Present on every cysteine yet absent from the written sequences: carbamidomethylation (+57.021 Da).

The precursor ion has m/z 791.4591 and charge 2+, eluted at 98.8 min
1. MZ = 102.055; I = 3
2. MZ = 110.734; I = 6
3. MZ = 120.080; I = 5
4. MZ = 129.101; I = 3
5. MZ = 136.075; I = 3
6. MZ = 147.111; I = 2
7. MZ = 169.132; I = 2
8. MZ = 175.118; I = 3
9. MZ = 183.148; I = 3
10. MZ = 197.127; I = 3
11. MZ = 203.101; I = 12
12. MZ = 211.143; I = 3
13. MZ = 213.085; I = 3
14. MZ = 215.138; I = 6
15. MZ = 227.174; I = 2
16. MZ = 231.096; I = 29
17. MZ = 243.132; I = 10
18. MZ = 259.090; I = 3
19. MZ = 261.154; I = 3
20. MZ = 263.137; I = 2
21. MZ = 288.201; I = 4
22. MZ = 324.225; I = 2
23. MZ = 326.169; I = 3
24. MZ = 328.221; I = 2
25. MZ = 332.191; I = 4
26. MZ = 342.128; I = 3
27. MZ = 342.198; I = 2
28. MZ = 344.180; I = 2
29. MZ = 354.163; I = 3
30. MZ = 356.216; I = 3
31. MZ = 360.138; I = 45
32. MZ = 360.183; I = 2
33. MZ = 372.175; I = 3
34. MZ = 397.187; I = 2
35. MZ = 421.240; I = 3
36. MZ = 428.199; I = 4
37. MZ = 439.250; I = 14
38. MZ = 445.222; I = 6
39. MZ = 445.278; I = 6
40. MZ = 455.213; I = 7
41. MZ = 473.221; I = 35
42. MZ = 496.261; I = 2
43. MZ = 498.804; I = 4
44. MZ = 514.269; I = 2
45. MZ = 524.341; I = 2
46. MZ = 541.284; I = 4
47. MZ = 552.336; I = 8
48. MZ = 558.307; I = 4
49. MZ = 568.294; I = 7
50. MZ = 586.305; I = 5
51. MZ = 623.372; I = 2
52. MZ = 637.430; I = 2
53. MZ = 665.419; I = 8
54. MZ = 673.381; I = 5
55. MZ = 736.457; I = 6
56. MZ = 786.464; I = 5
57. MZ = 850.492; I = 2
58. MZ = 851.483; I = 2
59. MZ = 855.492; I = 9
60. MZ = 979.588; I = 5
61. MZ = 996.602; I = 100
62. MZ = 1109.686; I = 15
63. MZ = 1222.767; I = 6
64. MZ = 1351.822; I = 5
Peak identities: y1 +K = 147.111, y2 +N = 261.154, y3 +A = 332.191, y4 +L = 445.278, y6 +DI = 673.381, y7 +L = 786.464, y9 +PL = 996.602, y9(2+) = 498.804, y10 +L = 1109.686, y11 +L = 1222.767, y12 +E = 1351.822, b2 +TE = 231.096, b3 +E = 360.138, b4 +L = 473.221, b5 +L = 586.305, y1-H2O = 129.101, b2-H2O = 213.085, b3-H2O = 342.128, b4-H2O = 455.213, b5-H2O = 568.294, a2 = 203.101, a5 = 558.307, internal LP-CO = 183.148, internal LP = 211.143, internal EL-CO = 215.138, internal LL = 227.174, internal EL = 243.132, internal EE = 259.090, internal LLP = 324.225, internal LLD = 342.198, internal EEL-H2O = 354.163, internal ELL = 356.216, internal EEL = 372.175, internal PLLD = 439.250, internal PLLDI = 552.336, internal PLLDIL = 665.419, Imm-E = 102.055
Assignment: TEELLPLLDILANK, probability 0.99
Molecular formula: C72H124N16O23; Calculated monoisotopic mass: 1580.9025 Da; Explained intensity: 82%; Cleavages seen: 10 of 13; Observed mass: 1580.904 Da

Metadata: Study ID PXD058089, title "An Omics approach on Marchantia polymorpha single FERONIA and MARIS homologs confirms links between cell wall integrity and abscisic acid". In terms of species, the sample is from Marchantia polymorpha. Experimental condition: run type: fraction series; material: thallus with rhizoids; pooled conditions: Tak-1, Tak-2, Mpfer-1, Mpmri-1; extract: strong cation exchange fractionation; fraction: SCX fraction 8. Enzyme used for proteolysis: trypsin. Peptides were fragmented with HCD and the spectra were recorded on Q Exactive Plus.